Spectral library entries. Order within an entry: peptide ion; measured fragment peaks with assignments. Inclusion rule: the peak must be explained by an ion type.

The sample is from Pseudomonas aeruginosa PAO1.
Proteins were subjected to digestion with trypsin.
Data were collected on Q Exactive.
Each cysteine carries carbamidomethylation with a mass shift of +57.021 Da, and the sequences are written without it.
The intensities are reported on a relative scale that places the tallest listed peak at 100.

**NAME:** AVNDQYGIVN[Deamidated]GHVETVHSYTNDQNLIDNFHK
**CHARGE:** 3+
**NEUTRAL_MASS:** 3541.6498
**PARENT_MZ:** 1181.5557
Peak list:
266.160 ... 15 (y2-H2O)
284.170 ... 22 (y2)
285.154 ... 13 (b3)
358.134 ... 25 (internal-NDQ)
400.180 ... 23 (b4)
511.213 ... 21 (b5-NH3)
528.236 ... 14 (b5)
545.283 ... 44 (y4)
660.306 ... 21 (y5)
674.279 ... 13 (b6-NH3)
691.301 ... 21 (b6)
861.403 ... 16 (b8)
1000.515 ... 16 (y8)
1128.565 ... 16 (y9)
1234.583 ... 23 (y21(2+))
1235.084 ... 46 (y21(2+) M+1)
1292.102 ... 100 (y22(2+))
1333.104 ... 15 (y23-NH3(2+))
1341.632 ... 52 (y23(2+))
1418.163 ... 22 (y25-NH3(2+))
1426.674 ... 20 (y25(2+))
1458.691 ... 24 (y12)
1508.218 ... 21 (y26(2+))
1621.749 ... 19 (y13)
1845.833 ... 18 (y15)
END
Confidence: 0.95

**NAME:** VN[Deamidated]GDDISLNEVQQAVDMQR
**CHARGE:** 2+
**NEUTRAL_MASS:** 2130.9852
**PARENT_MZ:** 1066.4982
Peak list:
175.118 ... 19 (y1)
288.082 ... 5 (internal-N[Deamidated]GD)
303.180 ... 8 (y2)
387.150 ... 4 (b4)
403.107 ... 20 (internal-N[Deamidated]GDD)
434.217 ... 39 (y3)
484.166 ... 25 (b5-H2O)
502.178 ... 16 (b5)
549.244 ... 35 (y4)
587.268 ... 26 (a6)
615.260 ... 11 (b6)
648.310 ... 19 (y5)
684.279 ... 5 (b7-H2O)
719.349 ... 33 (y6)
815.374 ... 4 (b8)
830.382 ... 5 (y7-NH3)
847.408 ... 28 (y7)
929.420 ... 4 (b9)
958.435 ... 12 (y8-NH3)
975.464 ... 51 (y8)
1040.456 ... 5 (b10-H2O)
1041.448 ... 5 (b10-NH3)
1057.979 ... 5 (p-NH3(2+))
1058.474 ... 14 (b10)
1074.526 ... 39 (y9)
1157.536 ... 9 (b11)
1186.545 ... 4 (y10-NH3)
1203.577 ... 37 (y10)
1285.592 ... 10 (b12)
1300.592 ... 11 (y11-NH3)
1317.615 ... 78 (y11)
1430.699 ... 37 (y12)
1499.727 ... 4 (y13-H2O)
1500.699 ... 12 (y13-NH3)
1517.732 ... 100 (y13)
1630.839 ... 60 (y14)
1745.856 ... 4 (y15)
END
Confidence: 0.98

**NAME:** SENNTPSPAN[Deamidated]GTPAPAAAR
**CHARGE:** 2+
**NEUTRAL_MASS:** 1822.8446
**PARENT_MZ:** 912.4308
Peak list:
175.119 ... 6 (y1)
216.098 ... 5 (internal-NT)
217.082 ... 4 (b2)
229.094 ... 4 (internal-NN)
246.156 ... 5 (y2)
330.142 ... 5 (internal-NNT)
445.165 ... 6 (b4)
485.283 ... 23 (y5)
528.203 ... 4 (b5-H2O)
529.189 ... 13 (b5-NH3)
546.213 ... 37 (b5)
547.783 ... 15 (y12(2+))
639.822 ... 12 (y14(2+))
653.372 ... 26 (y7)
754.412 ... 4 (y8)
811.440 ... 32 (y9)
926.469 ... 23 (y10)
1094.567 ... 24 (y12)
1181.587 ... 4 (y13)
1182.595 ... 4 (y13 M+1)
1260.637 ... 5 (y14-H2O)
1278.647 ... 100 (y14)
END
Confidence: 0.99